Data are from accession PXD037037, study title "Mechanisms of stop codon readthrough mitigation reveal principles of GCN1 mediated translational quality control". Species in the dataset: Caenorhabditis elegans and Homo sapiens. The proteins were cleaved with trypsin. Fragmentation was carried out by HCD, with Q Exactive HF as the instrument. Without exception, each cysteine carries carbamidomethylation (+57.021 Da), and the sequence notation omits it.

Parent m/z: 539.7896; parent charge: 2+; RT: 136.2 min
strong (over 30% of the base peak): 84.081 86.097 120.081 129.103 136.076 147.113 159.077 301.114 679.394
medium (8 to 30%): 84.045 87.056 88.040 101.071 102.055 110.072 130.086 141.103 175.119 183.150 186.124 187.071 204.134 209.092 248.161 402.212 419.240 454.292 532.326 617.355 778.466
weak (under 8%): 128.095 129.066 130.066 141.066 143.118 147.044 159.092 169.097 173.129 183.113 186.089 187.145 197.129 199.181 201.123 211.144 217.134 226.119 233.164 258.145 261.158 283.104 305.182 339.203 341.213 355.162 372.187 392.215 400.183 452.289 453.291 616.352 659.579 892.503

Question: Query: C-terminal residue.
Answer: Arginine (R).

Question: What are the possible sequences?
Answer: DANVFLPFR
Match confidence: near certain

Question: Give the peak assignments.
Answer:
imm(L/I) 86.097
y5 679.394
imm(F) 120.081
a2 159.077
b3 301.114
b2 187.071
imm(N) 87.056
y3 419.240
y1 175.119
y4 532.326
y3-NH3 402.212
y6 778.466
a1 88.040
LP-CO internal 183.150
b3-H2O 283.104
LP internal 211.144
b4 400.183
y7 892.503
FL-CO internal 233.164
AN internal 186.089
FL internal 261.158
a4 372.187

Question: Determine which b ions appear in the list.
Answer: b2, b3 and b4.

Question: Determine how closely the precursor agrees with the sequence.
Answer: m/z calculated: 539.7876. Resulting error: +3.6 ppm.